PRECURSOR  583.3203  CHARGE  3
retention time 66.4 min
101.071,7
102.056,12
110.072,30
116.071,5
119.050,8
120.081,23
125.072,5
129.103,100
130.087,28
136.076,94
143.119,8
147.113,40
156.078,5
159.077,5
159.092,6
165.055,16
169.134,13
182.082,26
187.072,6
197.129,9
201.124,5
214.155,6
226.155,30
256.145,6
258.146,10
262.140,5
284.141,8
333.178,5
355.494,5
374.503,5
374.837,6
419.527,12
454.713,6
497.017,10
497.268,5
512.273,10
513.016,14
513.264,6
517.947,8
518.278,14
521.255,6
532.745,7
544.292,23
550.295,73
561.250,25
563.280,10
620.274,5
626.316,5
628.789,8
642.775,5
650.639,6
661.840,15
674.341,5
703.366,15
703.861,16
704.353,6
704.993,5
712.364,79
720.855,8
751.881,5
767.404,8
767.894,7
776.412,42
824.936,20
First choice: VPKTAENFRALSTGEK (firm)
Modified residues: none
Cleavages seen: 8 of 15
Organism: Homo sapiens
Precursor neutral mass: 1746.939 Da
Order not fixed by the main ion series: E6-L11, S12-T13, G14-E15
Labelled peaks: [(102.056, "imm E"), (120.081, "imm F"), (129.103, "y1-H2O"), (130.087, "y1-NH3"), (147.113, "y1"), (169.134, "a2"), (197.129, "b2"), (258.146, "y2-H2O"), (333.178, "y3"), (517.947, "y14+++"), (521.255, "y5"), (550.295, "y15+++"), (626.316, "y11++"), (661.840, "y12++"), (712.364, "y13++"), (767.404, "y14-H2O++"), (767.894, "y14-NH3++"), (776.412, "y14++"), (824.936, "y15++")]

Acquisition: Biological source: Homo sapiens. Sample conditions: method: Q Exactive, LC-MS/MS. Peptides were generated by digestion with trypsin. The method of fragmentation was HCD.